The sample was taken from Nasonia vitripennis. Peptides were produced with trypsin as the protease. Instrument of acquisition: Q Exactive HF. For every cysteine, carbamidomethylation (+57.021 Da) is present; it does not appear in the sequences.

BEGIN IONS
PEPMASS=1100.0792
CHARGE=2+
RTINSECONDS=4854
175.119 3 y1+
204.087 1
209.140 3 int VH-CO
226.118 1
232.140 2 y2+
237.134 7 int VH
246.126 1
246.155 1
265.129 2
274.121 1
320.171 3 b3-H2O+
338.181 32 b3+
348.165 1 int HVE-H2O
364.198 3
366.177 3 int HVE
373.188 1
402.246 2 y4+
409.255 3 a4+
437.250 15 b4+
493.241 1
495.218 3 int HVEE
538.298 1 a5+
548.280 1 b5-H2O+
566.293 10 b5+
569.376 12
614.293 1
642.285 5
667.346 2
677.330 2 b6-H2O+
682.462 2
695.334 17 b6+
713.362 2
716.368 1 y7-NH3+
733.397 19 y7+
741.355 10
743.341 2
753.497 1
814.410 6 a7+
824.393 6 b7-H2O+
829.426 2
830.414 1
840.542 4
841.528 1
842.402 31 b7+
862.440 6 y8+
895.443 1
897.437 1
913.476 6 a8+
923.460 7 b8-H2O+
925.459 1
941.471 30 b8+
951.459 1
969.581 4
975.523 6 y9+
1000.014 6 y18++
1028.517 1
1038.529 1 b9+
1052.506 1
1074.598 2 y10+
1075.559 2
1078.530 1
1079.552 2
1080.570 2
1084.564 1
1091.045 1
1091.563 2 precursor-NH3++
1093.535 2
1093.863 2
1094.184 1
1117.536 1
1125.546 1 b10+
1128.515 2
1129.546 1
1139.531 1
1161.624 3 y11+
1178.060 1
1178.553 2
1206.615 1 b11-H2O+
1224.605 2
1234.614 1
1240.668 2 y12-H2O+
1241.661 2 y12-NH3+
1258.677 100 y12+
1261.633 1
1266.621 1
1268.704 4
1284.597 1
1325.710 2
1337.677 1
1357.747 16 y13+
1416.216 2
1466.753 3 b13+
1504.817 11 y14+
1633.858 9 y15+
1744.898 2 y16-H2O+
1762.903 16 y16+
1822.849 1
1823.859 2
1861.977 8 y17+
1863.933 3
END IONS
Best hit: TVHVEEFVPSVIEPSFGIGR (confidence 0.99)
Elemental formula: C101H155N25O30
Calculated monoisotopic mass: 2198.1372 Da
Precursor mass error: +3.0 ppm
Explained intensity: 79%
Bond coverage: 15 of 19
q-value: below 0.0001
From protein: Glycine--tRNA ligase (100123216, A0A7M7GBT4)
Residues: 568-587
Taxon: Nasonia vitripennis
Measured neutral mass: 2198.144 Da